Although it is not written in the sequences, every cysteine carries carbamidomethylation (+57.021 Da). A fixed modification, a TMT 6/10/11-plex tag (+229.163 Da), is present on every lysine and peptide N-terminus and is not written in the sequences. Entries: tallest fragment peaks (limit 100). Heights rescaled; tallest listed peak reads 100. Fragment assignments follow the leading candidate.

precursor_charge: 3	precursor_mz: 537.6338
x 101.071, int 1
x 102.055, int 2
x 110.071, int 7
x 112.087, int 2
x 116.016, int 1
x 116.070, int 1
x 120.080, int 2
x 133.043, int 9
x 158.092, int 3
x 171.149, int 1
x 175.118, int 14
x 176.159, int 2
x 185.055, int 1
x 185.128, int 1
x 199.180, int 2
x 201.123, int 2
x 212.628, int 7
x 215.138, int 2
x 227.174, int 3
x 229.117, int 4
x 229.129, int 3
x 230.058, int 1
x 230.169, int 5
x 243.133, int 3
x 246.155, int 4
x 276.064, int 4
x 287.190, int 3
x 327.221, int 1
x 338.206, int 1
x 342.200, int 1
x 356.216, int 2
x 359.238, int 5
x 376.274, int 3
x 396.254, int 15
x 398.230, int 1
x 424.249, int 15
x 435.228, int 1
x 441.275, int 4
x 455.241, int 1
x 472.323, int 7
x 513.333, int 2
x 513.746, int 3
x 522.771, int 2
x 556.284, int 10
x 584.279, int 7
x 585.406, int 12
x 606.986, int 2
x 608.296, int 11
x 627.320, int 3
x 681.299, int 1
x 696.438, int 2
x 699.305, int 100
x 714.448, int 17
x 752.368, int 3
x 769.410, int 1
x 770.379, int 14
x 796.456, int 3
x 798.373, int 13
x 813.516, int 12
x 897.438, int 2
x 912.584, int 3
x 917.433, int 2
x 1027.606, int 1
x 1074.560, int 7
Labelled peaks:
175.12 → y1 +R
246.16 → y2 +A
359.24 → y3 +L
472.32 → y4 +L
585.41 → y5 +L
714.45 → y6 +E
813.52 → y7 +V
912.58 → y8 +V
1027.61 → y9 +D
287.19 → b1 +G
424.25 → b2 +H
212.63 → b2++
584.28 → b3 +C
699.31 → b4 +D
798.37 → b5 +V
897.44 → b6 +V
513.75 → b7++ +E
158.09 → y1-NH3
229.13 → y2-NH3
696.44 → y6-H2O
681.30 → b4-H2O
396.25 → a2
556.28 → a3
770.38 → a5
185.13 → int LA
199.18 → int LL-CO
201.12 → int VE-CO
215.14 → int EL-CO
227.17 → int LL
229.12 → int VE
243.13 → int EL
276.06 → int CD
338.21 → int ELL-H2O
342.20 → int VEL
356.22 → int ELL
102.06 → immonium E
110.07 → immonium H
112.09 → immonium R-NH3
133.04 → immonium C(cam)
230.17 → cleaved tag
Proposed sequence: GHCDVVELLLAR
How sure: 0.99
Other candidates: n/a
Modified residues: only the fixed ones
Elemental formula: C67[13C]4H120N19[15N]O20S
Mass error: -1.1 ppm
Cleavages seen: 11 of 11
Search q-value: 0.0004
Protein: Uncharacterized protein (NEMVEDRAFT_v1g223274, A7T774)
Location: 98-109
Species: Nematostella vectensis
Measured neutral mass: 1609.880 Da
Stretches of unproven order: none

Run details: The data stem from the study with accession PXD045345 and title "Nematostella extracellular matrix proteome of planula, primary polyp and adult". The sample was sourced from Nematostella vectensis. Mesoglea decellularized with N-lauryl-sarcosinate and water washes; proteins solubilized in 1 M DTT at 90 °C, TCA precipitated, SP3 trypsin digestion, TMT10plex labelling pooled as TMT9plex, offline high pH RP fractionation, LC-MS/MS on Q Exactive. Conditions of this sample: material: decellularized mesoglea (extracellular matrix). The protein sample was treated with trypsin for digestion. These spectra were measured on Q Exactive.